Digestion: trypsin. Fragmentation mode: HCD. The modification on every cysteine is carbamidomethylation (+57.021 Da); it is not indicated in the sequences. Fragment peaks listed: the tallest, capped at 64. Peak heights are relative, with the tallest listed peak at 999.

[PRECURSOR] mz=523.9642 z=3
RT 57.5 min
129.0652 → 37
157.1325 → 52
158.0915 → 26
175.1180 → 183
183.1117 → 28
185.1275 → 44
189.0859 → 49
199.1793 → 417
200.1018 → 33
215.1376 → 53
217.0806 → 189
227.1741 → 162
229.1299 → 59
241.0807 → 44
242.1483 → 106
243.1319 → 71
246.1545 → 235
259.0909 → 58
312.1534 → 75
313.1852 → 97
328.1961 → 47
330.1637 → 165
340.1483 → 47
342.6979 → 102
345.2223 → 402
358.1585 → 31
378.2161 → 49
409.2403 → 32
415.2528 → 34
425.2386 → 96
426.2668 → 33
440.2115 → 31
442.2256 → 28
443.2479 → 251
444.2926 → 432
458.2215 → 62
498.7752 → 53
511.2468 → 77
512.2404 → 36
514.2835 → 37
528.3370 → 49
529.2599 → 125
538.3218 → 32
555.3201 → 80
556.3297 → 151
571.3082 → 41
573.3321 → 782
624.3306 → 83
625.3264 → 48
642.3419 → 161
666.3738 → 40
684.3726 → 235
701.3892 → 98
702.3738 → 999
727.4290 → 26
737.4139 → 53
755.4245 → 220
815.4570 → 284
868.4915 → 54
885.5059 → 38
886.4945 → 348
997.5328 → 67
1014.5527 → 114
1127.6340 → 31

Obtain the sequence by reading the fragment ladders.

The precursor ion (m/z 523.9642, charge 3+) has a neutral mass of 1568.871 Da.

Reading the y ions from the C-terminus, with water plus a proton (19.018) as the start:
y1 175.1180: +156.1002 = R
y2 246.1545: +71.0365 = A
y3 345.2223: +99.0678 = V
y4 444.2926: +99.0703 = V
y5 573.3321: +129.0395 = E
y6 702.3738: +129.0417 = a mass that would fit E
y7 815.4570: +113.0832 = L/I
y8 886.4945: +71.0375 = A
y9 1014.5527: +128.0582 = Q
y10 1127.6340: +113.0813 = L/I
The gap from the last y ion to the whole peptide (MH+) is 442.24, which corresponds to a gap, left open

b series, reading in from the N-terminus, initial value a proton (1.007):
b2 227.1741: +226.1668 = a mass that would fit L/I + L/I
b4 443.2479: +216.0738 = a gap that could be D + T, or E + S
b5 556.3297: +113.0818 = L/I
b7 755.4245: +199.0948 = a gap that could be A + Q

Sequence with mass gaps: [226.1668 Da][216.0738 Da]LQAL[129.0417 Da]EVVAR. I and L are not distinguished.

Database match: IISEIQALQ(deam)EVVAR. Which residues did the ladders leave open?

II weighs 226.168, for the gap of 226.1668.
SE weighs 216.075, for the gap of 216.0738.
Q(deam) weighs 129.043, for the gap of 129.0417.
The whole peptide comes to 1568.877 Da, against 1568.871 measured.

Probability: 99%
Peak assignments: 702.3738 [y6] | 573.3321 [y5] | 444.2926 [y4] | 199.1793 [a2] | 345.2223 [y3] | 886.4945 [y8] | 815.4570 [y7] | 443.2479 [b4] | 246.1545 [y2] | 755.4245 [b7] | 217.0806 [int SE] | 175.1180 [y1] | 330.1637 [int ISE] | 227.1741 [b2] | 556.3297 [b5] | 1014.5527 [y9] | 242.1483 [int IQ] | 313.1852 [int IQA] | 425.2386 [b4-H2O] | 555.3201 [y5-H2O] | 312.1534 [int ISE-H2O] | 243.1319 [int EI] | 997.5328 [y9-NH3] | 458.2215 [int SEIQ] | 229.1299 [y2-NH3] | 259.0909 [int Q(deam)E] | 868.4915 [y8-H2O] | 498.7752 [y9-H2O^2] | 737.4139 [b7-H2O] | 215.1376 [int EI-CO] | 157.1325 [int AL-CO] | 189.0859 [int SE-CO] | 528.3370 [a5] | 340.1483 [int Q(deam)EV-H2O] | 328.1961 [y3-NH3] | 185.1275 [int AL] | 241.0807 [int Q(deam)E-H2O] | 666.3738 [b6-H2O] | 415.2528 [a4] | 426.2668 [int IQAL] | 200.1018 [int QA] | 538.3218 [b5-H2O] | 1127.6340 [y10] | 358.1585 [int Q(deam)EV] | 442.2256 [int EIQA] | 158.0915 [y1-NH3] | 727.4290 [a7]